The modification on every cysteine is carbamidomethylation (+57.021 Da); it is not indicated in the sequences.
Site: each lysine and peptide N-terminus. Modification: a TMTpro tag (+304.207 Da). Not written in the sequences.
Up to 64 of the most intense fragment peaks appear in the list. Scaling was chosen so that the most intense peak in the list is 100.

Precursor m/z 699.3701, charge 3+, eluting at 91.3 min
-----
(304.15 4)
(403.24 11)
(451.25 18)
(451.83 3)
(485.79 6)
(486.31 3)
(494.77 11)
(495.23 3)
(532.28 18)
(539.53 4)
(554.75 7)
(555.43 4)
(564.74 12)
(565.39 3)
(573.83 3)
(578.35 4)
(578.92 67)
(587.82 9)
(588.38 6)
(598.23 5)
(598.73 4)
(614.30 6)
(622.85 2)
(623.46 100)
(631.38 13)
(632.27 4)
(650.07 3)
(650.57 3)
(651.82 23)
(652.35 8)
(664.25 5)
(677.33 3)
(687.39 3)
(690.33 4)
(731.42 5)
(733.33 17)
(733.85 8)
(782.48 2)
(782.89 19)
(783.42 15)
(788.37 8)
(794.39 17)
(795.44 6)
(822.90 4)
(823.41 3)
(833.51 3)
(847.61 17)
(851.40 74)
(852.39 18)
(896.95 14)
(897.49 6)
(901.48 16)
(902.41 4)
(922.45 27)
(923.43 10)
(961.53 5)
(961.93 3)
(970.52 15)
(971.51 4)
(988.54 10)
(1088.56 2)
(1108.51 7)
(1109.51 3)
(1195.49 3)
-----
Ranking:
  DTPLGLSWAGYVEVER: 99%
PTMs: only the fixed ones
Formula: C89[13C]7H147N21[15N]2O29
Error: -1.2 ppm
Matched intensity: 82%
Cleavages seen: 11 of 15
Protein match: beta-N-acetylhexosaminidase (KY5_2925c, A0A291Q8Z3)
Residues: 430-445
Species: Streptomyces formicae
Neutral mass: 2095.088 Da
Peak labels: {"304.15": "y2", "403.24": "y3", "532.28": "y4", "631.38": "y5", "794.39": "y6", "851.40": "y7", "922.45": "y8", "1108.51": "y9", "554.75": "y9(2+)", "1195.49": "y10", "598.23": "y10(2+)", "731.42": "b4", "901.48": "b6", "451.25": "b6(2+)", "988.54": "b7", "494.77": "b7(2+)", "587.82": "b8(2+)", "623.46": "b9(2+)", "651.82": "b10(2+)", "733.33": "b11(2+)", "782.89": "b12(2+)", "847.61": "b13(2+)", "896.95": "b14(2+)", "961.53": "b15(2+)", "833.51": "y7-H2O", "970.52": "b7-H2O", "578.92": "b8-H2O(2+)", "788.37": "b5 or y14(2+)", "632.27": "y5 13C", "795.44": "y6 13C", "852.39": "y7 13C", "902.41": "b6 13C", "923.43": "y8 13C", "971.51": "b7-H2O 13C", "1109.51": "y9 13C"}

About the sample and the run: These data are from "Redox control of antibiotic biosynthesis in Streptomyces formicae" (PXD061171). The sample under study is from Streptomyces formicae. Sample conditions: material: whole-cell biomass; medium: SFM agar; time: 5 days growth. Cleavage enzyme: trypsin. MS/MS on Orbitrap Eclipse, fragmentation by CID. MS2 resolution: low (0.5 m/z tolerance).